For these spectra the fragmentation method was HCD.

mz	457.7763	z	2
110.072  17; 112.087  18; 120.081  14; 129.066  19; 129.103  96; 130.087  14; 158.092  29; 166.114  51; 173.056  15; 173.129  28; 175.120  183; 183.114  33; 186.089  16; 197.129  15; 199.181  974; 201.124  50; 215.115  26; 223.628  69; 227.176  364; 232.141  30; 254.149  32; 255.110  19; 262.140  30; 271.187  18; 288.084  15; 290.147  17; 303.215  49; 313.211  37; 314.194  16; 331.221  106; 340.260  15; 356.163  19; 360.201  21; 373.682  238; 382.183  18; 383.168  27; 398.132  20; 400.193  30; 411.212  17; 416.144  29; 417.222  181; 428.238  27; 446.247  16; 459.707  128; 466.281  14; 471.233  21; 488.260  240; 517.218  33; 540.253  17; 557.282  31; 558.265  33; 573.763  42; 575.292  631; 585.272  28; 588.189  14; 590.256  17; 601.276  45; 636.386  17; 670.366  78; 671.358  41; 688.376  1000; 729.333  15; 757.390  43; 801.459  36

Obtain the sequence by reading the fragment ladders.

A neutral mass of 913.538 Da follows from the precursor at m/z 457.7763 with charge 2+.

y-ion series, C-terminus onward, starting at 19.018 (water plus a proton):
y1 175.120: +156.102 = R
y2 232.141: +57.021 = G
y3 360.201: +128.060 = Q
y4 417.222: +57.021 = G
y5 488.260: +71.038 = A
y6 575.292: +87.032 = S
y7 688.376: +113.084 = L/I
y8 801.459: +113.083 = L/I
From the end of the y ladder to the whole peptide (MH+): 113.09 = L/I

b fragments, read from the N-terminus, starting with one proton (1.007):
b2 227.176: +226.169 = a mass that would fit L/I + L/I
b3 340.260: +113.084 = L/I

Matched to LILSAGQGR, 913.535 Da calc. Caveat: nothing in these steps tells L from I.

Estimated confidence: 99%
Fragment matches:
* 175.120 = y1 +R
* 232.141 = y2 +G
* 360.201 = y3 +Q
* 417.222 = y4 +G
* 488.260 = y5 +A
* 575.292 = y6 +S
* 688.376 = y7 +L
* 801.459 = y8 +I
* 227.176 = b2 +LI
* 340.260 = b3 +L
* 158.092 = y1-17
* 215.115 = y2-17
* 400.193 = y4-17
* 471.233 = y5-17
* 557.282 = y6-18
* 558.265 = y6-17
* 670.366 = y7-18
* 199.181 = a2
* 129.066 = internal AG
* 173.129 = internal LS-28
* 183.114 = internal LS-18
* 186.089 = internal GQ
* 201.124 = internal LS
* 112.087 = imm. R-17